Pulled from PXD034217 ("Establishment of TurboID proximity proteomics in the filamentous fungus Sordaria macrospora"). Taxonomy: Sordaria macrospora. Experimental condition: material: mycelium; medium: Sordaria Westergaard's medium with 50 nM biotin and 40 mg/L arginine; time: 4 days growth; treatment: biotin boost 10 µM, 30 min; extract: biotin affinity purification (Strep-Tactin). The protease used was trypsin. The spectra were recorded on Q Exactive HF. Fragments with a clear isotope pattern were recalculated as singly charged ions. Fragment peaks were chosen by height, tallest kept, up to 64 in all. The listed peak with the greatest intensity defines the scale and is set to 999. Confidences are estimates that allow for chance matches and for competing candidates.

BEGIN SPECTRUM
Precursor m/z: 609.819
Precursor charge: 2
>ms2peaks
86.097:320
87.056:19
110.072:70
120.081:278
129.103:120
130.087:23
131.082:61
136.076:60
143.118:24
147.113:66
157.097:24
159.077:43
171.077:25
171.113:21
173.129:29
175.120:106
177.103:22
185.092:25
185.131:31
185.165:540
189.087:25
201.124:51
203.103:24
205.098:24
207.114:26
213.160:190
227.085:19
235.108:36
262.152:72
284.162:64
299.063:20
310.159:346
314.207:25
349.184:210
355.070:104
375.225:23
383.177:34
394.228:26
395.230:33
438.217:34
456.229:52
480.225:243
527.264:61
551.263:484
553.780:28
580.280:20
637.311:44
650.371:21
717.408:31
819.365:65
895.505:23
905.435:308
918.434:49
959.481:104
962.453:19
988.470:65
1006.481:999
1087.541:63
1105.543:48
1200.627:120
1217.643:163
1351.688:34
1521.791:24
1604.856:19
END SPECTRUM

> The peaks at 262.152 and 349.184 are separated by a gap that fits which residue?
The gap is 87.032, which matches serine (S), residue mass 87.032.

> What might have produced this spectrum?
LVTK[Biotin]AMSSR
Assignment confidence: high, 90%
Could also be: -

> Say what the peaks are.
immonium L/I = 86.097, int VT-CO = 173.129, y1 = 175.120, a2 = 185.165, int VT = 201.124, b2 = 213.160, y2 = 262.152, b3 = 314.207, y3 = 349.184, int TK[Biotin]-H2O = 438.217, int TK[Biotin] = 456.229, y4 = 480.225, int TK[Biotin]A = 527.264, y5 = 551.263, b4-H2O = 650.371, y6 = 905.435, y7-H2O = 988.470, y7 = 1006.481, y8-H2O = 1087.541, y8 = 1105.543

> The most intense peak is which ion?
mz=1006.481; ion=y7; description=the last 7 residues (TKAMSSR), charge 1+

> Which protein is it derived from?
non-chaperonin molecular chaperone ATPase (SMACR_04972, A0A8S8ZGD3), residues 691 to 699.